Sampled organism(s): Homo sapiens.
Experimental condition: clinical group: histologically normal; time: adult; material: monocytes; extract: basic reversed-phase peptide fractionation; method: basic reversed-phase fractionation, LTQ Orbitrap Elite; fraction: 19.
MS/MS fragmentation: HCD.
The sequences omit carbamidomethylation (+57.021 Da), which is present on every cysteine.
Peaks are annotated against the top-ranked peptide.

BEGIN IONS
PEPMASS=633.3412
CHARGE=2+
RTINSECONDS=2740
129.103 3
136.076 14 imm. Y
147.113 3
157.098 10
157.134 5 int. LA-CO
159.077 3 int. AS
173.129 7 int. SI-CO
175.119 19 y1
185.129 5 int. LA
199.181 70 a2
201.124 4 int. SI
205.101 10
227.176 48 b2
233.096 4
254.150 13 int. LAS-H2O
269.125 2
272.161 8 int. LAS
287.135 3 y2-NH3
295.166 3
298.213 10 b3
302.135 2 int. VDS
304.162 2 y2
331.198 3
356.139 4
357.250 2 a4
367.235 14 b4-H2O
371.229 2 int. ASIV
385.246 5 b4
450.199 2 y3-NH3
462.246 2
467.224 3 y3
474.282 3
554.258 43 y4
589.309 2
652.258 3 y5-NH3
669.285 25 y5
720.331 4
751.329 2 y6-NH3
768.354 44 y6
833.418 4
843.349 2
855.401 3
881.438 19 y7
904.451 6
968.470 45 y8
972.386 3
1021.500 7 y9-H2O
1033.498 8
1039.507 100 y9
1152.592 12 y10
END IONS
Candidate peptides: {"ILASIVDSYER": "confident, 99%"}
Modified residues: none
Formula: C56H92N14O19
Precursor mass error: +1.2 ppm
Bonds covered: 10 of 10
Protein match: Eukaryotic translation initiation factor 3 subunit F (EIF3F, O00303)
Position in protein: 98-108
Taxon: Homo sapiens
Neutral mass: 1264.668 Da
Stretches of unproven order: none